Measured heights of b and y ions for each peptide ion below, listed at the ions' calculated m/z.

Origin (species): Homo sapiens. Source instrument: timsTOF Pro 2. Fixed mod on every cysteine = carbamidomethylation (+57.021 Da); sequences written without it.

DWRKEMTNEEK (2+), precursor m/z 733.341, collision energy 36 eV
458.2146 58 b3
715.3522 45 b5
751.3291 34 y6
846.3927 100 b6
880.3717 42 y7
947.4404 63 b7
1008.4666 100 y8
1061.4833 58 b8
1190.5259 50 b9

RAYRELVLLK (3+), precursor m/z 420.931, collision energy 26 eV
338.6799 53 b5++
373.2809 27 y3
391.2088 38 b3
395.2219 100 b6++
444.7561 38 b7++
472.3493 32 y4
501.2982 31 b8++
517.3239 17 y8++
557.8402 52 b9++
585.4334 22 y5
1001.5891 19 b8

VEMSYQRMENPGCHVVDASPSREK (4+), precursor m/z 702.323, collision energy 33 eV
229.1183 100 b2
308.6743 62 y5++
360.1588 67 b3
447.1908 57 b4
519.2885 44 y4
612.8202 69 y11++
616.3413 42 y5
634.7736 47 b10++
703.3734 55 y6
769.8726 46 y14++
774.4105 52 y7
860.3555 12 b14++
889.4374 32 y8
891.4154 48 y16++
894.4138 34 b7
909.8896 62 b15++
959.4238 39 b16++
988.5058 38 y9
1052.4559 38 b18++
1087.5742 53 y10
1154.4969 17 b9
1224.0631 22 y21++
1224.6332 37 y11
1268.5398 34 b10

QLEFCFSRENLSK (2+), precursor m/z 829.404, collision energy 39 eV
234.1448 100 y2
371.1925 66 b3
590.3144 58 y5
833.4476 37 y7
980.5160 77 y8
1287.6150 60 y10
1311.5786 45 b10
1416.6576 47 y11

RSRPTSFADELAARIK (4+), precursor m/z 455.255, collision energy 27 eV
416.2980 36 y3
416.7249 100 b7++
452.2434 60 b8++
487.3351 54 y4
509.7569 60 b9++
558.3722 37 y5
574.2782 72 b10++
671.4563 23 y6
800.4988 24 y7
915.5258 54 y8
1018.5065 25 b9